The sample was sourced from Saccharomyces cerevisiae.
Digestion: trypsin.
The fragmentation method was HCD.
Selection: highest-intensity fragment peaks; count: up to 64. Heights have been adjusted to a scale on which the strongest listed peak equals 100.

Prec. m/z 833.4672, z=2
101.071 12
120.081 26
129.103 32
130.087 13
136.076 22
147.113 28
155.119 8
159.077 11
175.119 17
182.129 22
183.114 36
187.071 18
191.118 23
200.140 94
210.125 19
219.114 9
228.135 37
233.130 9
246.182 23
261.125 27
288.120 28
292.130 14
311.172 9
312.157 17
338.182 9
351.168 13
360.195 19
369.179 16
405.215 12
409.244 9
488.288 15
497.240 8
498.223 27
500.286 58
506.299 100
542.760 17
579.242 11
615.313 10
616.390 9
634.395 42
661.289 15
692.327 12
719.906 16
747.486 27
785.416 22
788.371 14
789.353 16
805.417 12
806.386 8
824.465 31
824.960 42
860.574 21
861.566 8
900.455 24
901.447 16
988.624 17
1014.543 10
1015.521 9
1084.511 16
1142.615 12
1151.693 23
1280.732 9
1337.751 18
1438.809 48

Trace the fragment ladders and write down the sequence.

At charge 2+, a precursor m/z of 833.4672 gives a neutral mass of 1664.920 Da.

y series, read from the C-terminus, beginning at water plus a proton (19.018):
y1 147.113: +128.095 = K
y2 246.182: +99.069 = V
y3 409.244: +163.062 = Y
y4 506.299: +97.055 = P
y5 634.395: +128.096 = K
y6 747.486: +113.091 = L/I
y7 860.574: +113.088 = L/I
y8 988.624: +128.050 = Q
y9 1151.693: +163.069 = Y
y10 1280.732: +129.039 = E
y11 1337.751: +57.019 = G
y12 1438.809: +101.058 = T
Remaining mass between the last y ion and MH+: 227.12 = a gap (could be L/I + N, or Q + V, in either order)

That gives [gap 227.12]TGEYQLLKPYVK; these steps do not settle the rest. Each L may be isoleucine.

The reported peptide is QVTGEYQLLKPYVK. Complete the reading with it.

QV accounts for the 227.12 gap (calc. 227.127).
Whole peptide: calculated 1664.914 Da, measured 1664.920.

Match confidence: 99%
Peak assignments: [(506.299, "y4"), (200.140, "a2"), (1438.809, "y12"), (824.960, "precursor-NH3(2+)"), (634.395, "y5"), (228.135, "b2"), (129.103, "y1-H2O"), (824.465, "precursor-H2O(2+)"), (147.113, "y1"), (288.120, "int. TGE"), (261.125, "int. PY"), (747.486, "y6"), (498.223, "b5-NH3"), (246.182, "y2"), (1151.693, "y9"), (136.076, "immonium Y"), (860.574, "y7"), (210.125, "b2-H2O"), (360.195, "int. PYV"), (1337.751, "y11"), (187.071, "int. GE"), (988.624, "y8"), (312.157, "b3-NH3"), (789.353, "b7-NH3"), (901.447, "b8-H2O"), (719.906, "y12(2+)"), (369.179, "b4-NH3"), (661.289, "b6-NH3"), (488.288, "y4-H2O"), (292.130, "int. YQ"), (788.371, "b7-H2O"), (130.087, "y1-NH3"), (1142.615, "b10-H2O"), (405.215, "int. YQL"), (101.071, "a1"), (159.077, "int. TG"), (1014.543, "b9-H2O"), (233.130, "int. PY-CO"), (311.172, "b3-H2O"), (1280.732, "y10"), (409.244, "y3"), (1015.521, "b9-NH3"), (497.240, "b5-H2O")]